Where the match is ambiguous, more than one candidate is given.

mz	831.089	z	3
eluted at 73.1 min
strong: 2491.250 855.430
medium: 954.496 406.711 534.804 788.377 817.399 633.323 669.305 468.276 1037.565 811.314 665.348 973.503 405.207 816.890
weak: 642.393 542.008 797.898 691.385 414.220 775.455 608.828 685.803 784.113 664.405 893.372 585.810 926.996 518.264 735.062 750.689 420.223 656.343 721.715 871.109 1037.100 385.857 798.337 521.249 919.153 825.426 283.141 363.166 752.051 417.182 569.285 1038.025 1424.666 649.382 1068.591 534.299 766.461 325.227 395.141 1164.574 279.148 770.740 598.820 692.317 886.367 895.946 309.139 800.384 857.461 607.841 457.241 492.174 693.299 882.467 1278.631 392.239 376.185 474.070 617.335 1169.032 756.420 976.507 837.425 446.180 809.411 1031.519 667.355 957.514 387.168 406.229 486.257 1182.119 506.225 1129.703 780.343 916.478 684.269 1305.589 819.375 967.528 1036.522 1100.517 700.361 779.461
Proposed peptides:
1) [+42.0106]-SYKPVTHVLFDMDGLLLDTER (secure)
PTMs: acetylation on the N-terminus
Elemental formula: C112H175N27O35S
Theoretical neutral mass: 2490.2465 Da
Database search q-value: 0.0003
Measured neutral mass: 2490.245 Da
Annotation: internal LFD at 376.185; y3 at 405.207; internal MDGL at 417.182; b4 at 518.264; b9++ at 534.299; b10-H2O++ at 598.820; b10++ at 607.841; b5 at 617.335; y5 at 633.323; b11-H2O++ at 656.343; b11++ at 665.348; b6-H2O at 700.361; b13++ at 788.377; b14++ at 816.890; b14++ 13C at 817.399; prec-NH3+++ at 825.426; b7-H2O at 837.425; b7 at 855.430; b8 at 954.496; y9 at 1031.519; y12 at 1424.666; prec at 2491.250

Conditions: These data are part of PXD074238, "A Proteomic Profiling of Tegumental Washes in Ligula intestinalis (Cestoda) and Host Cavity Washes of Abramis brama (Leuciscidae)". Sample details: extract: PBS wash with protease inhibitors. The protease here was trypsin. The instrument in this experiment was timsTOF Pro.